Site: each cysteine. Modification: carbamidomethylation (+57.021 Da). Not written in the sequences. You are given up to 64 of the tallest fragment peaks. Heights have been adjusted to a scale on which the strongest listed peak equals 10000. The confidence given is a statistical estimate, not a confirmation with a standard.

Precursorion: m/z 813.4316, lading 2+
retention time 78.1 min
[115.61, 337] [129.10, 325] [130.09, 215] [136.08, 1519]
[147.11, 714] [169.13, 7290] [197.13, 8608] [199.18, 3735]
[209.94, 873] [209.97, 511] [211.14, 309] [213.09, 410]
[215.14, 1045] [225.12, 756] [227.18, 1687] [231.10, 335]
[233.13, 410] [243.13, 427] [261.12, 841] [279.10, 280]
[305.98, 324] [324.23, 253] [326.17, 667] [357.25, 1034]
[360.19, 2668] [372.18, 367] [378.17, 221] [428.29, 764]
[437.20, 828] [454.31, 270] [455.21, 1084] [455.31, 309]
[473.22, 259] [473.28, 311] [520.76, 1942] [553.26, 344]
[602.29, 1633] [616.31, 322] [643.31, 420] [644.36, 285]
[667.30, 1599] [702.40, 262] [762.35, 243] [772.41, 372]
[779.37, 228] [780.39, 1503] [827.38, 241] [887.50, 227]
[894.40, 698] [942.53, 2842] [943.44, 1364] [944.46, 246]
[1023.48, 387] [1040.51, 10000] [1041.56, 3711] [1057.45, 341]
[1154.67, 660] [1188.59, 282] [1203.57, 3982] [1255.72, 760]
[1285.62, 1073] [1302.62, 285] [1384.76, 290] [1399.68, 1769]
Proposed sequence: IIPVYPYINQYDK (confident, 99%)
Modifications: none
Molecular formula: C79H116N16O21
Calculated monoisotopic mass: 1624.8501 Da
Matched intensity: 71%
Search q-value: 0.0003
Organism: Clostridioides difficile
Observed mass: 1624.849 Da
Marked peaks: 1040.51 -> y(8), 197.13 -> int. PV, 169.13 -> int. PV-CO, 1203.57 -> y(9), 199.18 -> a(2), 360.19 -> int. PVY, 520.76 -> y(8)++, 1399.68 -> y(11), 227.18 -> b(2), 602.29 -> y(9)++, 667.30 -> y(5), 136.08 -> immonium Y, 780.39 -> y(6), 943.44 -> y(7), 1285.62 -> y(10)-NH3, 261.12 -> int. YP, 147.11 -> y(1), 643.31 -> y(10)-NH3++, 233.13 -> int. YP-CO, 1023.48 -> y(8)-NH3, 553.26 -> y(4), 129.10 -> y(1)-H2O, 616.31 -> int. PYINQ, 211.14 -> int. IP, 1302.62 -> y(10), 279.10 -> int. YD, 324.23 -> b(3), 779.37 -> int. PYINQY, 130.09 -> y(1)-NH3

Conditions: The specimen is from Clostridioides difficile 630. Spore protein pellets in 8 M urea/100 mM NH4HCO3, sonicated, reduced (TCEP), alkylated (iodoacetamide), digested with Lys-C then trypsin, C18 desalted; nLC-1000 coupled to Q Exactive HF, DDA. Conditions of this sample: strain: 630; material: spores; extract: total spore proteins, urea 8 M. enzyme=trypsin. Which instrument and fragmentation? Q Exactive HF and HCD.